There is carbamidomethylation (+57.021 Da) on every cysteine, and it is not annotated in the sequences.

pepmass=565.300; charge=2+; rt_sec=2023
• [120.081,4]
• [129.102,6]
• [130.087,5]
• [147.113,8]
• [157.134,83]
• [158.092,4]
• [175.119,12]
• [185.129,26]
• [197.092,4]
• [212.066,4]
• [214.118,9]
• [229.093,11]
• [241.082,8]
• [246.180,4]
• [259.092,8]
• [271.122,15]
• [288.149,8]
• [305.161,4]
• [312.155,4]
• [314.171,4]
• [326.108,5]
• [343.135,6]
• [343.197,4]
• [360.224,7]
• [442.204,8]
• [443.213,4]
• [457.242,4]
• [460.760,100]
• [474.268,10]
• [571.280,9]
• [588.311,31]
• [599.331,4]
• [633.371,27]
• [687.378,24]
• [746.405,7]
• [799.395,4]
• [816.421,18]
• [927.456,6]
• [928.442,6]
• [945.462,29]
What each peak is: 147.113 (y1 +K); 246.180 (y2 +V); 360.224 (y3 +N); 474.268 (y4 +N); 588.311 (y5 +N); 687.378 (y6 +V); 816.421 (y7 +E); 945.462 (y8 +E); 185.129 (b2 +AI); 314.171 (b3 +E); 443.213 (b4 +E); 129.102 (y1-H2O); 130.087 (y1-NH3); 343.197 (y3-NH3); 457.242 (y4-NH3); 571.280 (y5-NH3); 799.395 (y7-NH3); 927.456 (y8-H2O); 928.442 (y8-NH3); 157.134 (a2); 214.118 (int. VN); 229.093 (int. NN); 241.082 (int. EE-H2O); 259.092 (int. EE); 343.135 (int. NNN); 442.204 (int. VNNN)
Best candidate: AIEEVNNNVK, probability 90%
Molecular formula: C47H80N14O18
Calculated monoisotopic mass: 1128.5775 Da
Matched intensity: 63%
Organism: Homo sapiens

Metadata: The sample material stems from Homo sapiens. Fragmentation used: HCD.